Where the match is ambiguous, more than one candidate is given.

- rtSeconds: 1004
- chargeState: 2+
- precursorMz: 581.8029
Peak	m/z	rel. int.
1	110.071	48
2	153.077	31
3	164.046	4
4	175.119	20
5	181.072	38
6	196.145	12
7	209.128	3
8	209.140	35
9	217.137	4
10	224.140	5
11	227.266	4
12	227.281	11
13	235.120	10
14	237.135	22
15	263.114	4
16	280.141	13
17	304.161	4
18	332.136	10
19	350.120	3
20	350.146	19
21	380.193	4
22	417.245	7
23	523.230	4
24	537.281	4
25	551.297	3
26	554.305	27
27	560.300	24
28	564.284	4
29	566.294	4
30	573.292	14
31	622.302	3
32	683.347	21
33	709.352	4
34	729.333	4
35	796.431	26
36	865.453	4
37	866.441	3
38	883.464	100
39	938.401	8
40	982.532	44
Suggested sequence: (+43.01)-HVSLEHIER
Estimated probability: 75%
Ions assigned: 175.119 is y1 +R; 304.161 is y2 +E; 417.245 is y3 +I; 554.305 is y4 +H; 683.347 is y5 +E; 796.431 is y6 +L; 883.464 is y7 +S; 982.532 is y8 +V; 181.072 is b1 +(+43.01)-H; 280.141 is b2 +V; 537.281 is y4-NH3; 865.453 is y7-H2O; 866.441 is y7-NH3; 153.077 is a1; 573.292 is parent-NH3^2; 380.193 is LEH internal; 110.071 is immonium H

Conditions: Cleaved with trypsin. Fragmentation by HCD.